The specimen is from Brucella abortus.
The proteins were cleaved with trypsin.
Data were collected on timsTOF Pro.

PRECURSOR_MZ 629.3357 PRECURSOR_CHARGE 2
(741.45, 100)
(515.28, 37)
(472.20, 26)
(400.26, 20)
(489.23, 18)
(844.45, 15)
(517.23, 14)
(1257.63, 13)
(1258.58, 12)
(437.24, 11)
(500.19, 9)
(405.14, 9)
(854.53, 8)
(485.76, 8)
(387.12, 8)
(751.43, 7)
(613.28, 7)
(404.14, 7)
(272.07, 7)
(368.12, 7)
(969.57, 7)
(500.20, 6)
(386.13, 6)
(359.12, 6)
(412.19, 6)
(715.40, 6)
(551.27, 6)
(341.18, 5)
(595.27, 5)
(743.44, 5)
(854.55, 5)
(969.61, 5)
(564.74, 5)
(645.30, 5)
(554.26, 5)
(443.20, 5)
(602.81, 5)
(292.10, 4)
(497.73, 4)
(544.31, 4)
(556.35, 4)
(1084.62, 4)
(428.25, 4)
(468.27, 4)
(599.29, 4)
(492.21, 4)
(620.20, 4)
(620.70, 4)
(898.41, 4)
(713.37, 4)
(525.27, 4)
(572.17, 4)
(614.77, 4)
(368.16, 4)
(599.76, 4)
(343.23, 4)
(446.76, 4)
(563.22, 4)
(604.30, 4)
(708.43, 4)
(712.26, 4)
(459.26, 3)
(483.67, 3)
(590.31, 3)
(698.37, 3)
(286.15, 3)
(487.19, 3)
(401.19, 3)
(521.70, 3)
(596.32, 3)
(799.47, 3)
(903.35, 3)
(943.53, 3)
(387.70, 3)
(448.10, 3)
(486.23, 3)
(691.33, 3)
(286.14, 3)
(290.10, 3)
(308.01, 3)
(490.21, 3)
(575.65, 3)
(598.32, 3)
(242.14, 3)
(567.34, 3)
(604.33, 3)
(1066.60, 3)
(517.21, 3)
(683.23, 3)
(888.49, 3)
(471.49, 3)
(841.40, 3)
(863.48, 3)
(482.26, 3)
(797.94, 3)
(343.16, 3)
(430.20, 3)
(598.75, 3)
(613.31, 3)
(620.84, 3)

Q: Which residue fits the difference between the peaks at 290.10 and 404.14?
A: A difference of 114.04 is observed; it matches asparagine (N), residue mass 114.04.

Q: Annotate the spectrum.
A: y3 343.23; y4 400.26; y5 515.28; y7 741.45; y8 854.53; b3 290.10; b4 404.14; b5 517.23; b4-H2O 386.13; b4-NH3 387.12; b5-NH3 500.20; b6-NH3 613.28; b8-NH3 841.40; b9-NH3 898.41; a5 489.23; internal DNI 343.16; internal SDNI 430.20

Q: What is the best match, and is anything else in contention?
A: SSDNILIDGPVK
Chance of being right: 99%

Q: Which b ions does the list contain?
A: b3, b4 and b5.

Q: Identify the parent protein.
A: Transporter, hypothetical (BruAb1_0302, Q57F79), residues 333 to 344.